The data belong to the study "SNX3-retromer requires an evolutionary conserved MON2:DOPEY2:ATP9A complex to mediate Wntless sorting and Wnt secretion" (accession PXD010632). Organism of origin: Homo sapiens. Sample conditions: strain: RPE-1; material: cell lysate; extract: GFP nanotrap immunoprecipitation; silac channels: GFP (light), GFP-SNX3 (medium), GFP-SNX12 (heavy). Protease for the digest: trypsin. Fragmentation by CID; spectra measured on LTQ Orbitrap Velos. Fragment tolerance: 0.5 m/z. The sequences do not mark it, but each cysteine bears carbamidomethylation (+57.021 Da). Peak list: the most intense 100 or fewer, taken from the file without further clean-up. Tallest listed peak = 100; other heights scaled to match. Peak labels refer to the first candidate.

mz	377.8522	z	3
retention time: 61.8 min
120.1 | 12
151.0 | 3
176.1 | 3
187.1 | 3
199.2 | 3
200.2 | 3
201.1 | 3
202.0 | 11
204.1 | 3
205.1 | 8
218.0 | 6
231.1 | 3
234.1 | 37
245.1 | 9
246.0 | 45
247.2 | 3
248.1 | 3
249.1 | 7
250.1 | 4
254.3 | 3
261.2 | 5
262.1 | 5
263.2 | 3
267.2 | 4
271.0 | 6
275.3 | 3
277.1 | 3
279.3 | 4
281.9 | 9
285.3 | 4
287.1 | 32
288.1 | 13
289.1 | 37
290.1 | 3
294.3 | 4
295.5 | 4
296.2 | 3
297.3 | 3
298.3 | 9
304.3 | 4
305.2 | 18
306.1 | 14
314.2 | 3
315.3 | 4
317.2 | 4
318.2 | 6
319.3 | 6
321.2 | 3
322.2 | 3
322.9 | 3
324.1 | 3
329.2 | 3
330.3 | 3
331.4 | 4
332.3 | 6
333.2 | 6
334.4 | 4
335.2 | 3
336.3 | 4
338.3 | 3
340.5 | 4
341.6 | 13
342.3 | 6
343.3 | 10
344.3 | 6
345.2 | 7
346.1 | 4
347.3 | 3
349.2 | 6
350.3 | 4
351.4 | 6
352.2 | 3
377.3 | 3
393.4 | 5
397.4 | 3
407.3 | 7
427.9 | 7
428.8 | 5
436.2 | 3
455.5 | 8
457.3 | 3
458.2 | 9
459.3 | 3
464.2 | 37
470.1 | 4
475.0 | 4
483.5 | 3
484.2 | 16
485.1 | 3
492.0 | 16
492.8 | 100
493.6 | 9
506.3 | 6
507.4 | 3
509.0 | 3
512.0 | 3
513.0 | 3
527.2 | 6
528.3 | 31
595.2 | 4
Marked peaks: y2 (345.2) | y3 (458.2) | y4 2+ (298.3) | y7 2+ (464.2) | y8 2+ (492.8) | b2 (205.1) | F immonium (120.1) | y3 isotope (459.3)
Peptide candidates:
* FGNAFHLCR[Label:13C(6)15N(4)] (95%)
Chemical formula: C44[13C]6H72N12[15N]4O12S | Theoretical neutral mass: 1130.5319 Da | Bonds covered: 5 of 8 | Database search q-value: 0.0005 | Species: Homo sapiens | Residues the ladder does not order: N3-F5, C8-R9